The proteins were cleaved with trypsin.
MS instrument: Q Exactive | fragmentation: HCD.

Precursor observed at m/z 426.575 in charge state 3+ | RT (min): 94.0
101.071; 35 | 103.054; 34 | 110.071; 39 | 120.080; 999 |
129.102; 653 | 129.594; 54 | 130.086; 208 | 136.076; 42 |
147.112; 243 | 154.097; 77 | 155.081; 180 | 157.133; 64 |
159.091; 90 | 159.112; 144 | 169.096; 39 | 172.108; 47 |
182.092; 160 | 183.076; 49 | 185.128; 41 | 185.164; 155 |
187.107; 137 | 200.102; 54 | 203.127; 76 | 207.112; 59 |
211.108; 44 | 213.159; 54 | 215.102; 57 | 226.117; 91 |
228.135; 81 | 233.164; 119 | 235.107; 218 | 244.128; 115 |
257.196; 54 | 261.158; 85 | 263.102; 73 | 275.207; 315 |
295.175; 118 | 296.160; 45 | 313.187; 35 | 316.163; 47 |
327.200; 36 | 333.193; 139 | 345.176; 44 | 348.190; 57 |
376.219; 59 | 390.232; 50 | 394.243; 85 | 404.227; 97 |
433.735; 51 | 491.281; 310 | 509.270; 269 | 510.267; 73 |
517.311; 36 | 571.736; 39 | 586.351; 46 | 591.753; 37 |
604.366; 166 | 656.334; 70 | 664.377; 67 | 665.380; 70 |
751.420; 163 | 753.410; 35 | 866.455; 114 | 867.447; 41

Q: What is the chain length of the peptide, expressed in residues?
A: It has 11 residues.

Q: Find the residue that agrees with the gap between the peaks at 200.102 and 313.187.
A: The spacing comes out at 113.085. That corresponds to leucine or isoleucine (L/I), residue mass 113.084.

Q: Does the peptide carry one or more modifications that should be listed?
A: None to report.

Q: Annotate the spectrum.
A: 147.112 = y1 | 275.207 = y2 | 390.232 = y3 | 491.281 = y4 | 604.366 = y5 | 376.219 = y6^2 | 866.455 = y7 | 433.735 = y7^2 | 200.102 = b2 | 313.187 = b3 | 129.102 = y1-H2O | 130.086 = y1-NH3 | 257.196 = y2-H2O | 129.594 = y2-NH3^2 | 187.107 = y3-NH3^2 | 586.351 = y5-H2O | 182.092 = b2-H2O | 183.076 = b2-NH3 | 295.175 = b3-H2O | 296.160 = b3-NH3 | 394.243 = b4-H2O | 509.270 = b5-H2O | 656.334 = b6-H2O | 101.071 = a1 | 172.108 = a2 | 157.133 = internal AL-CO | 185.128 = internal AL | 185.164 = internal LV-CO | 213.159 = internal LV | 215.102 = internal VD | 233.164 = internal FL-CO | 235.107 = internal DF-CO | 244.128 = internal DK | 261.158 = internal FL | 263.102 = internal DF | 345.176 = internal TDK | 120.080 = F immonium

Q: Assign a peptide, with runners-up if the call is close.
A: QALVDFLTDKK, very strong

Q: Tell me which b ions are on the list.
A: b2 and b3.

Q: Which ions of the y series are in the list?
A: y1, y2, y3, y4, y5, y6 and y7.

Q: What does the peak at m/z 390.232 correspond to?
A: The peak at m/z 390.232 is assigned to y3, which represents the last 3 residues (DKK), charge 1+.

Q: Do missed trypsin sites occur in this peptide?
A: The count is 1, after K10.